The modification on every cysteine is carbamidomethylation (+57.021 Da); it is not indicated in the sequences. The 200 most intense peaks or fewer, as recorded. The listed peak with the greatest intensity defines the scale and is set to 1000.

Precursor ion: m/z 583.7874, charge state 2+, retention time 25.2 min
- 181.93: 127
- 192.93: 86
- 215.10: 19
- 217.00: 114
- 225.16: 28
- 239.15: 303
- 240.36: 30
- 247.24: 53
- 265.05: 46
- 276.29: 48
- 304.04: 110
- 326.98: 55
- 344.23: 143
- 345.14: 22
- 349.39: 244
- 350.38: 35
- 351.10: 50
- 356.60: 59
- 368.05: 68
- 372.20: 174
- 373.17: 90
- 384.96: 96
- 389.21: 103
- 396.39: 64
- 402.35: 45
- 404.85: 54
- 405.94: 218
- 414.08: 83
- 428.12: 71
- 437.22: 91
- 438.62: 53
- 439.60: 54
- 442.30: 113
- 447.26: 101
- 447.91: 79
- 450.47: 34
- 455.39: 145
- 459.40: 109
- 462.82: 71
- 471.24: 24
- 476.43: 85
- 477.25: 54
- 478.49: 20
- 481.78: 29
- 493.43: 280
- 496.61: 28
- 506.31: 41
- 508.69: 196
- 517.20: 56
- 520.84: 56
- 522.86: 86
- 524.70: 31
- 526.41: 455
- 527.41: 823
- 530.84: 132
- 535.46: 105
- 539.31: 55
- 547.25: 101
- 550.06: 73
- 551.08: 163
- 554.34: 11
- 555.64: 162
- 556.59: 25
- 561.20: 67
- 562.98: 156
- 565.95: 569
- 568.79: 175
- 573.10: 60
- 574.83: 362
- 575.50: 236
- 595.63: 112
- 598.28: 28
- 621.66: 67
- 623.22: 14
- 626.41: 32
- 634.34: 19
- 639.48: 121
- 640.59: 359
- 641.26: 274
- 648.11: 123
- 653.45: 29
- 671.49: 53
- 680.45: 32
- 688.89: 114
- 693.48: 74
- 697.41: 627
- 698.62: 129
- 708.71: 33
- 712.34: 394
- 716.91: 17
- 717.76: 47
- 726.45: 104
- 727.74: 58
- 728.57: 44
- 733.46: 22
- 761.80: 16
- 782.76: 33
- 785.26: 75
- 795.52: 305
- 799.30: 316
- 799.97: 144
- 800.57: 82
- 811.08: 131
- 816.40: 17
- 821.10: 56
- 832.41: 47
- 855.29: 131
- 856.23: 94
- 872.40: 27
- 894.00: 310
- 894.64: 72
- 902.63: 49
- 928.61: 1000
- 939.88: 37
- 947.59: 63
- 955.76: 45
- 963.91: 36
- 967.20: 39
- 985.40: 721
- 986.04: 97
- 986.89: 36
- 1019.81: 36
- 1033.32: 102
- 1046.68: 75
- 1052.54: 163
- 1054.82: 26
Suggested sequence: KGDLINASEGY
Est. probability: 99%
Chemical formula: C50H79N13O19
Calculated mass: 1165.5615 Da
Precursor mass error: -1.1 ppm
Bond coverage: 7 of 10
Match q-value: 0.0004
Protein match: Large ribosomal subunit protein bL9 (rplI, A0A136WBW9)
Location: 15-25
Organism: Anaerotignum neopropionicum
Peak assignments: 181.93: y1; 239.15: y2; 368.05: y3; 396.39: b4-H2O; 414.08: b4; 437.22: y4-H2O; 455.39: y4; 526.41: y5; 527.41: b5; 574.83: parent-H2O^2; 640.59: y6; 641.26: b6; 712.34: b7; 799.30: b8; 928.61: b9; 985.40: b10

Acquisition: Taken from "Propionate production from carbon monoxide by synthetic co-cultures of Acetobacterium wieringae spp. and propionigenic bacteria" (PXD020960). Species in the dataset: Acetobacterium wieringae and Anaerotignum neopropionicum DSM 3847. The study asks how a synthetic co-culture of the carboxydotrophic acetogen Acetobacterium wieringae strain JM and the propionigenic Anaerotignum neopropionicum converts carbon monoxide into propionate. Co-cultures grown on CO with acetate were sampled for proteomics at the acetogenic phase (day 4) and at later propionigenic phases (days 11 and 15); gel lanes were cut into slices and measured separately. Conditions of this sample: strain: Acetobacterium wieringae strain JM + Anaerotignum neopropionicum DSM 3847; material: cell pellet; treatment: carbon monoxide with 20 mM acetate; medium: basal medium with 1 mM formate, 0.1 g/L yeast extract, 20 mM acetate, CO/N2/CO2 (50:30:20) headspace; time: day 15; extract: SDS lysate, in-gel trypsin digest; fraction: gel slice 4. Protease for the digest: trypsin. Which instrument and fragmentation? LTQ Orbitrap and CID. Low-resolution MS/MS; allow 0.5 m/z on fragment masses.